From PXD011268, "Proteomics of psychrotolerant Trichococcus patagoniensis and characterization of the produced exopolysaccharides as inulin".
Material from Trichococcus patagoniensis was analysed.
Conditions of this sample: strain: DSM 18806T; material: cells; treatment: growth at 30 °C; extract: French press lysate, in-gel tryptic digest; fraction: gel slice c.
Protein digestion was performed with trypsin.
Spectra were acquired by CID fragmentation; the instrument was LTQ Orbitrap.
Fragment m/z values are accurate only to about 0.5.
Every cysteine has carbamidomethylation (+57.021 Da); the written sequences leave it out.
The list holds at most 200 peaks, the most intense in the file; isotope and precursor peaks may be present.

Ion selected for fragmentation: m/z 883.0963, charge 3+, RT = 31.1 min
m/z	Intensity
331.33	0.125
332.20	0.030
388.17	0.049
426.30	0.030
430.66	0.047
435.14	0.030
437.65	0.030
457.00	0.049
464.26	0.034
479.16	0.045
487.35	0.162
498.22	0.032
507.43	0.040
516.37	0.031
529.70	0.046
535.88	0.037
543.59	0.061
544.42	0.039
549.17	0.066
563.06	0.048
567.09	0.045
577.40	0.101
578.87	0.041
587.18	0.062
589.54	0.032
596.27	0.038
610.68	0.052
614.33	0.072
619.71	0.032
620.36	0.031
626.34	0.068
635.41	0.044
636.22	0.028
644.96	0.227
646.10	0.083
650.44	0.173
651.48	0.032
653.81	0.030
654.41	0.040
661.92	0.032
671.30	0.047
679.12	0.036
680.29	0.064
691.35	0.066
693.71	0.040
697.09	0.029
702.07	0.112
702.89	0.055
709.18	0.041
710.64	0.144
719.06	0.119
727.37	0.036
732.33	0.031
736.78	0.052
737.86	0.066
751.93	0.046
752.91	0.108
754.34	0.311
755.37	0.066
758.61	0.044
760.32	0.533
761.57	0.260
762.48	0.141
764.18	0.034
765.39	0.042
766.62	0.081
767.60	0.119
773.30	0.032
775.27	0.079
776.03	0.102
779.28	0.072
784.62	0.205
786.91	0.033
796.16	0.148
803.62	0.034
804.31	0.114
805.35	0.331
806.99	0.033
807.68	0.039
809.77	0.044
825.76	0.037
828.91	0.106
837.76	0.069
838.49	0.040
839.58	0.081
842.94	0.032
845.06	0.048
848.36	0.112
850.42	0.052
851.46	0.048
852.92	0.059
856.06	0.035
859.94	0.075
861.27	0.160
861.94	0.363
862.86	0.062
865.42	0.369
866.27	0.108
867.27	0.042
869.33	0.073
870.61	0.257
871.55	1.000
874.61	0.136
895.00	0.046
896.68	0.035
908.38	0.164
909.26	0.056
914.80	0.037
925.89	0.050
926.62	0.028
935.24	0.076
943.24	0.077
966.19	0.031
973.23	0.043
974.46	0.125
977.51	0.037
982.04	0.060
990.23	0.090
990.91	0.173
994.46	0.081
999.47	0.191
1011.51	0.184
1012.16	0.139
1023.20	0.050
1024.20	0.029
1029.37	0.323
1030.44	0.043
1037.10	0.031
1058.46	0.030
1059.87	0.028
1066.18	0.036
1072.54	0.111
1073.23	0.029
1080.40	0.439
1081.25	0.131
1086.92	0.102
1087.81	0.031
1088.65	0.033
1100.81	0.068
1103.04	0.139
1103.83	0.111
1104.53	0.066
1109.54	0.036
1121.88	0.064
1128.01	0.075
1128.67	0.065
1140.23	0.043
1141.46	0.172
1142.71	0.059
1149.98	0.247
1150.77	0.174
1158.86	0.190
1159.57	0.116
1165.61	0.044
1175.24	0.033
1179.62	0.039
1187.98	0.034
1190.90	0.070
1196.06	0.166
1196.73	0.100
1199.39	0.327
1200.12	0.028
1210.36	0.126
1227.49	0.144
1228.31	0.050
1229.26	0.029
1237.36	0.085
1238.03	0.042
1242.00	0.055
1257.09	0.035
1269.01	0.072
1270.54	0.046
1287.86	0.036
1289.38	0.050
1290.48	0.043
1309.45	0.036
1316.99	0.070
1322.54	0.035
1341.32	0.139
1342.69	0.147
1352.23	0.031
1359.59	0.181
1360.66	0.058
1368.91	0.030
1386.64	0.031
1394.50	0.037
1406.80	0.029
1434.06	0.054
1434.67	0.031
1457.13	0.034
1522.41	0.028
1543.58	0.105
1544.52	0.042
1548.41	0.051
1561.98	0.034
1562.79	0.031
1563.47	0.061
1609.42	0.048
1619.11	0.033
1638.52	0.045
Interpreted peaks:
331.33  y3 +GVR
487.35  y5 +GV
650.44  y6 +Y
908.38  y8 +EE
1080.40  y10 +GD
1227.49  y11 +F
1543.58  y14 +SDN
828.91  y15++ +L
1103.04  y20++
1196.06  y22++ +GE
1104.53  b10
784.62  b14++
870.61  b16++ +GD
999.47  b18++ +EE
1237.36  b23++
974.46  b9-NH3
644.96  b12-H2O++
702.07  b13-H2O++
1149.98  b21-H2O++
651.48  y6 M+1
909.26  y8 M+1
1228.31  y11 M+1
1544.52  y14 M+1
First choice: QKGEGKYTVLSDNFGDEEYGVGVR (prob. 99%)
Error: +4.1 ppm
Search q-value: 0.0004
From protein: Amino acid ABC transporter substrate-binding protein (PAAT family) (C8U37_101157, A0A2T5IR72)
Position in protein: 209-232
Organism: Trichococcus patagoniensis
Neutral mass: 2646.267 Da